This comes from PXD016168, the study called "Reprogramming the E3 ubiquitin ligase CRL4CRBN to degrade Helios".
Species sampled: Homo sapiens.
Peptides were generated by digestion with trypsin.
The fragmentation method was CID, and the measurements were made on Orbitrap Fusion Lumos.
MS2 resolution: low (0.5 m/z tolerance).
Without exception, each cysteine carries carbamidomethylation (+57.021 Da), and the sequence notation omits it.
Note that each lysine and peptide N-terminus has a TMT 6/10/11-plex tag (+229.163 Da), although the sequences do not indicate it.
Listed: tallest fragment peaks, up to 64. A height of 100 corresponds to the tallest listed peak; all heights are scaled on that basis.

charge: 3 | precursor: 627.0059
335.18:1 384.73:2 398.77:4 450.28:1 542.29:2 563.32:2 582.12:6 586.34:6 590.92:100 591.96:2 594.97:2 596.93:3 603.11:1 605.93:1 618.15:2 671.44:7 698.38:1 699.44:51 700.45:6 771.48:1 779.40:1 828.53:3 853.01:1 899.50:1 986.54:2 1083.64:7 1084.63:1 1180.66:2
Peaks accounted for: 563.32 (y4), 771.48 (y6), 828.53 (y7), 899.50 (y8), 986.54 (y9), 1083.64 (y10), 542.29 (y10 2+), 1180.66 (y11), 590.92 (y11 2+), 586.34 (b4), 699.44 (b5), 398.77 (b6 2+), 671.44 (a5), 1084.63 (y10 isotope)
Hits:
  DSPGIPPSAGAHQLFR 99%
Modifications: only the fixed ones; Molecular formula: C81[13C]4H132N23[15N]O24; Backbone bonds with an ion: 8 of 15; Source protein: Ribosomal protein S6 kinase alpha-1 (RPS6KA1, Q15418); Location: 362-377; Neutral mass: 1877.996 Da; Stretches of unproven order: D1-G4, A11-H12, Q13-R16